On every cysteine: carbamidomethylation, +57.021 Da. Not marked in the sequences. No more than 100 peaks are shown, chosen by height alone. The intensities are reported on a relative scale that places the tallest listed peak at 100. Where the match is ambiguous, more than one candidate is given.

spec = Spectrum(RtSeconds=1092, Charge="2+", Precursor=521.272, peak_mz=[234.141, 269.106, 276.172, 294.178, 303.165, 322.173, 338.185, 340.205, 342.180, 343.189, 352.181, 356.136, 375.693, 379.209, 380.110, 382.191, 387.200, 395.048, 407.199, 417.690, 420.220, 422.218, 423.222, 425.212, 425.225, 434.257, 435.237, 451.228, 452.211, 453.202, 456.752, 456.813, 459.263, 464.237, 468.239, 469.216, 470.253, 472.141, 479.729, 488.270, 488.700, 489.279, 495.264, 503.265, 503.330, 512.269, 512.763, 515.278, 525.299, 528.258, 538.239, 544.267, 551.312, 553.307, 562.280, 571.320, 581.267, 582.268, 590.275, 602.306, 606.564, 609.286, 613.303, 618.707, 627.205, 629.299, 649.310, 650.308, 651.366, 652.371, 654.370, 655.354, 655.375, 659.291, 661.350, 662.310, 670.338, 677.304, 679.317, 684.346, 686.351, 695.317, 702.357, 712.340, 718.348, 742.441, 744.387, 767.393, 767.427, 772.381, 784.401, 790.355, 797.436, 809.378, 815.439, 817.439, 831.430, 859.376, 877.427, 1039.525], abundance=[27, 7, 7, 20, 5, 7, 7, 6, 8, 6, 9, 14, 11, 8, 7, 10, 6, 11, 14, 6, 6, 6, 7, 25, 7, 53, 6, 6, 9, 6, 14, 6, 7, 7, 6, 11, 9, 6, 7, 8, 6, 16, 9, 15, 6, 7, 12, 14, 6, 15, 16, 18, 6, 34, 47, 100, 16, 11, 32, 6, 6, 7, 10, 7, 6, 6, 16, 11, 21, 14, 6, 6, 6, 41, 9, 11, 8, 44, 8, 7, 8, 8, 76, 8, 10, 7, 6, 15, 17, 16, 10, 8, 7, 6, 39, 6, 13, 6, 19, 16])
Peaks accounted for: 234.141: y2+, 434.257: y4+, 571.320: y5+, 702.357: y6+, 815.439: y7+, 456.752: y8++, 695.317: b6+, 553.307: y5-H2O+, 684.346: y6-H2O+, 797.436: y7-H2O+, 322.173: b3-H2O+, 590.275: b5-H2O+, 677.304: b6-H2O+, 877.427: b8-H2O+, 512.269: p-H2O++, 512.763: p-NH3++, 342.180: internal PLM, 356.136: internal MHS, 382.191: internal LMH, 425.212: internal HSLS
Putative peptide: EPLMHSLSK (firm, 99%)
Intensity explained: 40%
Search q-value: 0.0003

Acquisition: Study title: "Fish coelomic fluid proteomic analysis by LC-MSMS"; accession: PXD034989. Proteins were digested with trypsin. What were the spectra measured on? timsTOF Pro.